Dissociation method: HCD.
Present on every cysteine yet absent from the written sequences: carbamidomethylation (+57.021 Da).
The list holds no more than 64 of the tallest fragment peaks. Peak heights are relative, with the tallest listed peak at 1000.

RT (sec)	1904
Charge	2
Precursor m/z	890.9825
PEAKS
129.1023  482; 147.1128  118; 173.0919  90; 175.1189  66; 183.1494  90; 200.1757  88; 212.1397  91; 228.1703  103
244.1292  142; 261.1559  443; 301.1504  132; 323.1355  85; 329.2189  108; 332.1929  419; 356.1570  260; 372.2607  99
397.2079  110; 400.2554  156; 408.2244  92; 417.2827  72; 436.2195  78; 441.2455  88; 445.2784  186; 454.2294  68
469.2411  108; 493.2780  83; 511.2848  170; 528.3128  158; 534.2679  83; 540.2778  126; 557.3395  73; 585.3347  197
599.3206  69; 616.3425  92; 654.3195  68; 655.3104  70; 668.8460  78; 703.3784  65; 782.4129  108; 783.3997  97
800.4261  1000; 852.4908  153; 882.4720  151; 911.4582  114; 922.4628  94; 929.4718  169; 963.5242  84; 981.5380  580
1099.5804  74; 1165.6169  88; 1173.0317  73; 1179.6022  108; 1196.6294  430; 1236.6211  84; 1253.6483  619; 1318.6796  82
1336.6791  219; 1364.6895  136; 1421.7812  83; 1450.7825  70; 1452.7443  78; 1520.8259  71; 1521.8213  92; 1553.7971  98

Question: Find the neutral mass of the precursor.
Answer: Mass (neutral) 1779.950 Da, computed as (m/z − 1.00728) × 2.

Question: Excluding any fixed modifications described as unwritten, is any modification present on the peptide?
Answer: None.

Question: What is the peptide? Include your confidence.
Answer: KVTAQGPGLEPSGNIANK [0.99]

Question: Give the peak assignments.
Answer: 129.1023 (y1-H2O), 147.1128 (y1), 173.0919 (int(TA)), 200.1757 (a2), 228.1703 (b2), 244.1292 (y2-NH3), 261.1559 (y2), 301.1504 (int(TAQ)), 329.2189 (b3), 332.1929 (y3), 356.1570 (int(PSGN)), 372.2607 (a4), 397.2079 (int(PGLE)), 400.2554 (b4), 445.2784 (y4), 469.2411 (int(PSGNI)), 511.2848 (b5-NH3), 528.3128 (b5), 540.2778 (int(PSGNIA)), 557.3395 (a6), 585.3347 (b6), 599.3206 (y6-NH3), 616.3425 (y6), 668.8460 (b14^2), 703.3784 (y7), 782.4129 (y8-H2O), 783.3997 (y8-NH3), 800.4261 (y8), 852.4908 (b9), 882.4720 (p-NH3^2), 911.4582 (y9-H2O), 929.4718 (y9), 963.5242 (b10-H2O), 981.5380 (b10), 1099.5804 (y11), 1165.6169 (b12), 1179.6022 (y12-NH3), 1196.6294 (y12), 1236.6211 (y13-NH3), 1253.6483 (y13), 1318.6796 (b14-H2O), 1336.6791 (b14), 1364.6895 (y14-NH3), 1452.7443 (y15), 1553.7971 (y16)

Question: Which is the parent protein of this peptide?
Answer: Filamin-A (FLNA, P21333), residues 383 to 400.